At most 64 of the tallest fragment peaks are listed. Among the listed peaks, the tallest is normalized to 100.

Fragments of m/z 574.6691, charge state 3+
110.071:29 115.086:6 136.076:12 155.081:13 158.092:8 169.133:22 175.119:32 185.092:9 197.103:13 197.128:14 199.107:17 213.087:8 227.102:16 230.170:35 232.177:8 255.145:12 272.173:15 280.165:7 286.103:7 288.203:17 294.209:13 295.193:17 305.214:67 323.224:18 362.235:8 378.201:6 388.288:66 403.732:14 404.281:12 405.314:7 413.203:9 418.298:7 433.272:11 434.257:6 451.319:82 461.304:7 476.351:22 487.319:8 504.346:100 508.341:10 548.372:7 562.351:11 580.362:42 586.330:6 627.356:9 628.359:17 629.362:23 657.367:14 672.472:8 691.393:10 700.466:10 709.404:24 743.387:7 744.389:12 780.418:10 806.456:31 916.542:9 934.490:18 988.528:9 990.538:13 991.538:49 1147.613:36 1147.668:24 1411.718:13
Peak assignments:
  451.319 y1
  580.362 y2
  709.404 y3
  806.456 y4
  403.732 y4^2
  504.346 b2
  700.466 b4
  916.542 b6
  562.351 y2-H2O
  691.393 y3-H2O
  487.319 b2-NH3
  405.314 a1
  476.351 a2
  672.472 a4
  413.203 internal-PVTD
  305.214 cleaved tag
Rank 1: K(tmtpro)APVTDPEEK(tmtpro)
Estimated confidence: 75%
Lower-ranked matches: (tmtpro)-KAPVTDPEEK(tmtpro) (20%)
Positional isomers that this scan does not fully resolve.
Protein match: Sister chromatid cohesion protein PDS5 homolog B (Pds5b, Q4VA53); Location: 1217-1226; Protein's organism: Mus musculus

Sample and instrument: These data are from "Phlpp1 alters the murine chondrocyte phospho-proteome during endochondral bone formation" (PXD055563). Biological source: Mus musculus. The sample: material: chondrocytes; extract: total protein (unenriched); fraction: 07. Digestion enzyme: trypsin. Acquired on Orbitrap Fusion Lumos.